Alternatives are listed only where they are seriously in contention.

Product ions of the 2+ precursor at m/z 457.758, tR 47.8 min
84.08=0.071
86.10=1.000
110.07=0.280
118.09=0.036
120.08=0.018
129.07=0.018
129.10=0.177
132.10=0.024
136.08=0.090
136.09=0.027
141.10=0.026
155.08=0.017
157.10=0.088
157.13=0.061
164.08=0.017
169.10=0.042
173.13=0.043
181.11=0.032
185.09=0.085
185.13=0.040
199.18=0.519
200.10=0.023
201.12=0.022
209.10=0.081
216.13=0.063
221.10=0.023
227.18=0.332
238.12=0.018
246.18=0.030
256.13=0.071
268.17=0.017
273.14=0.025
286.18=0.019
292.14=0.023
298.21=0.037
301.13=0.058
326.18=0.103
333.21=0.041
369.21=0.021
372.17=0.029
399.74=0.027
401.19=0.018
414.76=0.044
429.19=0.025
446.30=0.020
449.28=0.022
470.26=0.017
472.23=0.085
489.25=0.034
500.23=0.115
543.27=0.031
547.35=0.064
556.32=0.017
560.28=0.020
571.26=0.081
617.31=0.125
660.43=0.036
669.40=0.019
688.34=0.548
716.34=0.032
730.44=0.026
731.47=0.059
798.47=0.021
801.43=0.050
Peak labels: 118.09 is y(1) +V; 326.18 is y(3) +HA; 489.25 is y(4) +Y; 560.28 is y(5) +A; 617.31 is y(6) +G; 688.34 is y(7) +A; 801.43 is y(8) +L; 227.18 is b(2) +LL; 298.21 is b(3) +A; 199.18 is a(2); 129.07 is int(AG); 157.13 is int(LA-CO); 181.11 is int(HA-CO); 185.13 is int(LA); 200.10 is int(AGA); 209.10 is int(HA); 273.14 is int(YH-CO); 301.13 is int(YH); 372.17 is int(AYH); 429.19 is int(GAYH); 86.10 is imm. L/I; 110.07 is imm. H; 136.08 is imm. Y
Best hit: LLAGAYHAV
Confidence: 99%
Intensity explained: 68% | Backbone bonds with an ion: 7 of 8 | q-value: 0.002 | Protein's organism: Homo sapiens

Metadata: Sampled organism(s): Homo sapiens. Conditions of this sample: run type: fraction series; strain: SK-N-MC expressing HLA-A*02:01; material: cells; health: Ewing sarcoma; treatment: interferon gamma; dose: 100 IU/mL; time: 24 h; extract: HLA class I peptides (bb7.2 immunoprecipitation); fraction: 7. A protease was not used on the sample before the peptides were measured. The spectra come from Orbitrap Fusion, and fragmentation was by HCD.